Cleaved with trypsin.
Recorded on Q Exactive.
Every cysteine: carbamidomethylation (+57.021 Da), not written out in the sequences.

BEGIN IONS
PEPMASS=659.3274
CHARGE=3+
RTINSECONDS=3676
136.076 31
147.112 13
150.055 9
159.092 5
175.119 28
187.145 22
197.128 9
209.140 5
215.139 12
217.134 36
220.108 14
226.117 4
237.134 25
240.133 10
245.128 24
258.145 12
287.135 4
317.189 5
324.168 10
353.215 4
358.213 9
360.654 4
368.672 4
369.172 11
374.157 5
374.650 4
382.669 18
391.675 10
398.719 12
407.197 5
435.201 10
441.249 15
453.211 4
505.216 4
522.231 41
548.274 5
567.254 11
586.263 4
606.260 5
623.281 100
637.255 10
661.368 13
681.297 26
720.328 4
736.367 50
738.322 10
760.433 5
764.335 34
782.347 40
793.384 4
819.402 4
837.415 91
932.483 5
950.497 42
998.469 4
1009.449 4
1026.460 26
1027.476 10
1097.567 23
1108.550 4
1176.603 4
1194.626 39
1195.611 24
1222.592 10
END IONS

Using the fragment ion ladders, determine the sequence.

Neutral precursor mass: 1974.960 Da, from m/z 659.3274 at charge 3+.

The y ladder begins at 19.018 (water plus a proton) and is read from the C-terminus:
y1 175.119: +156.101 = R
y3 435.201: +260.082 = a gap (could be E + M, in either order)
y4 522.231: +87.030 = S
y5 623.281: +101.050 = T
y6 736.367: +113.086 = L/I
y7 837.415: +101.048 = T
y8 950.497: +113.082 = L/I
y9 1097.567: +147.070 = F
y10 1194.626: +97.059 = P
Mass difference, last y ion to MH+: 781.34 = residues left unassigned

b ions, from the N-terminus, starting at a proton (1.007):
b2 237.134: +236.127 = a gap (could be H + V, in either order)
b3 324.168: +87.034 = S
b4 453.211: +129.043 = E
b5 567.254: +114.043 = N
b6 681.297: +114.043 = N
b7 782.347: +101.050 = T
b9 1026.460: +244.113 = a gap (could be F + P, or L/I + M, in either order)

Result: <236.127>SENNTPFLTLTS<260.082>R, incomplete where a mass is shown. L = Leu or Ile.

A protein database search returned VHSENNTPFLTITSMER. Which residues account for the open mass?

236.127 = VH (calculated 236.127)
260.082 = ME (calculated 260.083)
The peptide's calculated mass is 1974.947 Da.

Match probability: 90%
Identified fragments: 175.119 y1 | 187.145 int LT-28 | 197.128 int LT-18 | 209.140 a2 | 215.139 int LT | 217.134 int PF-28 | 237.134 b2 | 245.128 int PF | 287.135 y2-17 | 324.168 b3 | 358.213 int PFL | 382.669 b7-18(2+) | 391.675 b7(2+) | 435.201 y3 | 453.211 b4 | 522.231 y4 | 567.254 b5 | 606.260 y5-17 | 623.281 y5 | 681.297 b6 | 736.367 y6 | 764.335 b7-18 | 782.347 b7 | 819.402 y7-18 | 837.415 y7 | 932.483 y8-18 | 950.497 y8 | 998.469 a9 | 1009.449 b9-17 | 1026.460 b9 | 1097.567 y9 | 1176.603 y10-18 | 1194.626 y10 | 1222.592 b11-18